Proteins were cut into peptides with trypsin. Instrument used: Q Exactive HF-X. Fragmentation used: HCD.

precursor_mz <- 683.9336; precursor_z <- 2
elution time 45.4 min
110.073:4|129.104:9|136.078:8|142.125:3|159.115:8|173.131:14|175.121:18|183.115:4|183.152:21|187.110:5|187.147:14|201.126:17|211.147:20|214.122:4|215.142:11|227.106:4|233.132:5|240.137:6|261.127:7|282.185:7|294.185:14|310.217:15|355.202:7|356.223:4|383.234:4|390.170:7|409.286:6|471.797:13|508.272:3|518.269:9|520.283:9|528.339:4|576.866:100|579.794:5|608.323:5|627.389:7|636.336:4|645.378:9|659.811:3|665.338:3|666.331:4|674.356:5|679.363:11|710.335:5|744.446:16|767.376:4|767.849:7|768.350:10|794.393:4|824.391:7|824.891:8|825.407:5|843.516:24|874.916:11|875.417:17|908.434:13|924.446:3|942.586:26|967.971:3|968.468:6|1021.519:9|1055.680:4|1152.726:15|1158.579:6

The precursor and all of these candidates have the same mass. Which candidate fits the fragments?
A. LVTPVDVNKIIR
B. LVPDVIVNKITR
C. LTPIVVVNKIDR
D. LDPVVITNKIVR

Best fit: C

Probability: 99%
Assigned peaks: 175.121 [y1] | 183.152 [int PI-CO] | 187.147 [a2] | 211.147 [int PI] | 214.122 [int VN] | 215.142 [b2] | 294.185 [b3-H2O] | 310.217 [int PIV] | 409.286 [int PIVV] | 471.797 [y8++] | 528.339 [y9++] | 576.866 [y10++] | 627.389 [y11++] | 645.378 [y5] | 744.446 [y6] | 843.516 [y7] | 942.586 [y8] | 1055.680 [y9] | 1152.726 [y10]
Probable second peptide in the scan: LSVTLDTC(+57.02)HINDAGYNVR, 3+, precursor 683.34. Ions: 201.126 [b2] | 608.323 [y5] | 679.363 [y6] | 794.393 [y7] | 908.434 [y8] | 1021.519 [y9] | 1158.579 [y10]